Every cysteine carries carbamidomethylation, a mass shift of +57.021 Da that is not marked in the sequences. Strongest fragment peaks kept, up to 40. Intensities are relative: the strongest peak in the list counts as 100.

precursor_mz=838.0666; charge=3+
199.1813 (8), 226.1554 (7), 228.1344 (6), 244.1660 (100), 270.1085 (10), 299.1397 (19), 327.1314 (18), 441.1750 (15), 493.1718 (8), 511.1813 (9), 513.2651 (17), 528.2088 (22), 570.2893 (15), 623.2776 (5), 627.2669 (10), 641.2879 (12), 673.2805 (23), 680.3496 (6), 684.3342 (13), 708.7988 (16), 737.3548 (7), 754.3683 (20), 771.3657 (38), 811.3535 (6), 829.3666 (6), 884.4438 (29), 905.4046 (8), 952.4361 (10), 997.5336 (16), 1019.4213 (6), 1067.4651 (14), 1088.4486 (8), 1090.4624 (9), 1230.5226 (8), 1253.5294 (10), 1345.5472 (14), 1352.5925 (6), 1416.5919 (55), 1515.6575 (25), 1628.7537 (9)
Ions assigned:
244.1660,y2
1416.5919,b11
771.3657,y8
884.4438,y9
1515.6575,b12
673.2805,b10++
299.1397,a2
327.1314,b2
513.2651,y5
997.5336,y10
708.7988,b11++
441.1750,b3
570.2893,y6
1345.5472,b10
1067.4651,b8
684.3342,y7
952.4361,b7
270.1085,PGD internal
1628.7537,b13
1230.5226,b9
226.1554,y2-H2O
Top hit: YYNFNHIDYDAVLLSNGPGDPK
How sure: very strong, 99%
Formula: C115H162N28O36
Calculated monoisotopic mass: 2511.1707 Da
Mass error: +2.9 ppm
Intensity explained: 73%
Bond coverage: 14 of 21
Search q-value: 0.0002
Observed mass: 2511.178 Da
Peptide ends: one end was not made by the enzyme
Order not shown by the fragments: F4-I7, P18-D20, P21-K22

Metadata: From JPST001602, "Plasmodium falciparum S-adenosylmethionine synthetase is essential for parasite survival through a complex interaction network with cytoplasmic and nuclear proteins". Sample conditions: organism: Plasmodium falciparum; strain: NF54; extract: streptavidin pull-down of biotinylated proteins; method: nanoLC-MS/MS Orbitrap Exploris 480 DDA positive mode. The digest was prepared with trypsin. Fragmentation technique: HCD.